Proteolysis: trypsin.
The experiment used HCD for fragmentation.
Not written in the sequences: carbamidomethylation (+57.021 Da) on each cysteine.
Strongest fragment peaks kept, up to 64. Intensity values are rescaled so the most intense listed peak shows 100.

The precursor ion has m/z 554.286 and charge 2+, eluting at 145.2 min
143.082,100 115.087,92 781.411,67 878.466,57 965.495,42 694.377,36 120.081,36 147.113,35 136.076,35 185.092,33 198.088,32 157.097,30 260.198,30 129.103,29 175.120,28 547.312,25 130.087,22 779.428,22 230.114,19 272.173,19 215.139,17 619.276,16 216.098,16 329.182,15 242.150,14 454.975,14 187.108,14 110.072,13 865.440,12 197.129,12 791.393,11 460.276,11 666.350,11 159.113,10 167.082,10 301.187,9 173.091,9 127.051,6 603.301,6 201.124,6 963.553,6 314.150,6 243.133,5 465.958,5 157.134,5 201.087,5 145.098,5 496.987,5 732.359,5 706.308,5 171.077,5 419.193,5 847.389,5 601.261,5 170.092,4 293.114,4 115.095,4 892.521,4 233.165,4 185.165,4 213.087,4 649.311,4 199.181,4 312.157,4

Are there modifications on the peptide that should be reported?
Yes, it bears carbamylation on the N-terminus.

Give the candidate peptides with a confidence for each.
(carb)-VSPSFSAELK, probability 99%

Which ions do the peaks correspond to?
143.082	b(1)
115.087	a(1)
781.411	y(7)
878.466	y(8)
965.495	y(9)
694.377	y(6)
120.081	imm F
147.113	y(1)
185.092	internal-SP
157.097	internal-SP-CO
260.198	y(2)
129.103	y(1)-H2O
547.312	y(5)
130.087	y(1)-NH3
230.114	b(2)
215.139	internal-EL-CO
619.276	internal-PSFSAE
460.276	y(4)
167.082	internal-SP-H2O
173.091	internal-AE-CO
243.133	internal-EL
201.087	internal-AE
419.193	internal-SPSF

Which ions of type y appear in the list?
y1, y2, y4, y5, y6, y7, y8 and y9.

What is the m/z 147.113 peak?
The peak at m/z 147.113 comes from y(1), that is, the last residue (K), charge 1+.

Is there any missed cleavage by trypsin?
Missed cleavages: none.